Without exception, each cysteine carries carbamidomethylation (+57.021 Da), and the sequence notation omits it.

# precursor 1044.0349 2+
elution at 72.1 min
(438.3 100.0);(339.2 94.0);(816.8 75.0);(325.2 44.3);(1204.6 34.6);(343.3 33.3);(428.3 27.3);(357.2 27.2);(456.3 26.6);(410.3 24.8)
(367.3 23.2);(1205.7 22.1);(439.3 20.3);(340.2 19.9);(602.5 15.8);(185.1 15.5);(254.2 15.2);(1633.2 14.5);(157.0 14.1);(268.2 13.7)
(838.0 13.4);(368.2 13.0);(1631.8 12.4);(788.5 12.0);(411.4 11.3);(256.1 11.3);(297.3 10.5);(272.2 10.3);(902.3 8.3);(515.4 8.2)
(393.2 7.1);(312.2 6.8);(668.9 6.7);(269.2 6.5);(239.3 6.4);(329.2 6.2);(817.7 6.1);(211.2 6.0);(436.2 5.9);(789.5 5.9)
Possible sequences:
1) AIATVPAGAMPYGVSVSPDGAR (low, 60%)
2) ALATVPAGAMPYGVSVSPDGAR (very low, 30%)
Neutral mass: 2086.055 Da
Identified fragments (top candidate):
  438.3 b5-H2O
  339.2 b4-H2O
  816.8 y17++
  1204.6 y12
  428.3 a5
  357.2 b4
  456.3 b5
  1205.7 y12 M+1
  439.3 b5-H2O M+1
  185.1 b2
  157.0 a2 or y1-H2O
  1631.8 y17
  788.5 y8
  256.1 b3
  515.4 y5
  239.3 b3-NH3
  329.2 a4
  789.5 y8 M+1

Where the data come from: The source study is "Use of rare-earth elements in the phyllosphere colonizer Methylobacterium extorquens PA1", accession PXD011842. The analysed material came from Methylorubrum extorquens PA1. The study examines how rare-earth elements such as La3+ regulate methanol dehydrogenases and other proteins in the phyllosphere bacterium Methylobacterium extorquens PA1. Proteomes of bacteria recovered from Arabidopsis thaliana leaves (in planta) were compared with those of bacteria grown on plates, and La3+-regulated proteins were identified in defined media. Experimental condition: strain: PA1; material: bacterial cells. Protease used: trypsin. Mass spectrometer: Orbitrap Fusion. Fragmentation method: HCD. MS2 resolution: low (0.5 m/z tolerance).